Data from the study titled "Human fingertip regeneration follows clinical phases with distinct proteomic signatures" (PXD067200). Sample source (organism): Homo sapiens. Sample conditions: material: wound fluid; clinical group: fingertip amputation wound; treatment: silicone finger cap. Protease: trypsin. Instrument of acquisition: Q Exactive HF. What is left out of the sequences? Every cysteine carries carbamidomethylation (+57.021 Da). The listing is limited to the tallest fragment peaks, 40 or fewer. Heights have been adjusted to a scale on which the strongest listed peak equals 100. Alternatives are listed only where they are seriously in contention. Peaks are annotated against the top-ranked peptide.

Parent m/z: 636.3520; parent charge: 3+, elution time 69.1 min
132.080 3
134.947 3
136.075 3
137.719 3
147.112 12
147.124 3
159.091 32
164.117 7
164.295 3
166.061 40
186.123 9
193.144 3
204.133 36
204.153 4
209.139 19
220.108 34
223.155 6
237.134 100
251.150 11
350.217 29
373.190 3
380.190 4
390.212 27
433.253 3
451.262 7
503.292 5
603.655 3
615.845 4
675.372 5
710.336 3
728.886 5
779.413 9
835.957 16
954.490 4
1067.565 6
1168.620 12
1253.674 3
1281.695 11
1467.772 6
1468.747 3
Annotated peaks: y12++ 779.413 | y13++ +L 835.957 | b2 +VH 237.134 | b3 +L 350.217 | a2 209.139 | internal-HL-CO 223.155 | internal-HL 251.150 | immonium W 159.091
Possible sequences:
  VHLPEVRVQVWFQNR [low]
Precursor neutral mass: 1906.034 Da